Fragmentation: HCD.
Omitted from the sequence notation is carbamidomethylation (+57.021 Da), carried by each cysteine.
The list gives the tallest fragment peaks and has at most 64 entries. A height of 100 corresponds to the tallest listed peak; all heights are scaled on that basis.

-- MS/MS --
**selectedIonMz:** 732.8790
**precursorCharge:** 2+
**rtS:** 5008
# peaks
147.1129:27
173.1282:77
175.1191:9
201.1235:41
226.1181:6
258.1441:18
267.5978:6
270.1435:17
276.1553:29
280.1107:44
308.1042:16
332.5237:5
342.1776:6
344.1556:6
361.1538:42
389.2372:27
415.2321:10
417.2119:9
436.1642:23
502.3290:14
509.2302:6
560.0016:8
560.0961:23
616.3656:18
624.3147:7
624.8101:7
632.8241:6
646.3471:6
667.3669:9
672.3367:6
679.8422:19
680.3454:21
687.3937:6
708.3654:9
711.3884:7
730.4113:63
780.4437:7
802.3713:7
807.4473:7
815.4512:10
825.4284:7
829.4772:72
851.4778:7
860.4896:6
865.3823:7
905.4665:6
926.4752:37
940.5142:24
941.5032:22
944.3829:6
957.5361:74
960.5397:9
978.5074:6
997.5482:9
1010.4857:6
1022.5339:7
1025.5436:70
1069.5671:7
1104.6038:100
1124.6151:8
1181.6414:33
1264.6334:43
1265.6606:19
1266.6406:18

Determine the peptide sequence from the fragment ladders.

The neutral mass is 1463.743 Da for the 2+ precursor at m/z 732.8790.

From the C-terminus, the y series, with water plus one proton (19.018) as its origin:
y1 147.1129: +128.0951 = K
y2 276.1553: +129.0424 = E
y3 389.2372: +113.0819 = L/I
y5 616.3656: +227.1284 = possibly A + R, or L/I + N, or Q + V
y6 730.4113: +114.0457 = N
y7 829.4772: +99.0659 = V
y8 957.5361: +128.0589 = Q
y9 1104.6038: +147.0677 = F
y10 1264.6334: +160.0296 = C(+57.02)
From the final y ion to the full peptide (MH+): 200.12 = possibly L/I + S, or T + V

b series (read from the N-terminus; start 1.007, a proton):
b2 201.1235: +200.1162 = possibly L/I + S, or T + V
b3 361.1538: +160.0303 = C(+57.02)

Sequence with mass gaps: <gap 200.1162>CFQVN<gap 227.1284>LEK. L is written for L/I.

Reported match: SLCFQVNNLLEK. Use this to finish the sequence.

SL weighs 200.116, for the gap of 200.1162.
NL weighs 227.127, for the gap of 227.1284.
The peptide's calculated mass is 1463.744 Da.

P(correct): 99%
Fragment ions:
1104.60: y9
173.13: a2
957.54: y8
829.48: y7
730.41: y6
280.11: internal-CF-CO
1264.63: y10
361.15: b3
201.12: b2
276.16: y2
389.24: y3
147.11: y1
940.51: y8-NH3
436.16: internal-CFQ
616.37: y5
258.14: y2-H2O
308.10: internal-CF
342.18: internal-QVN
632.82: y10^2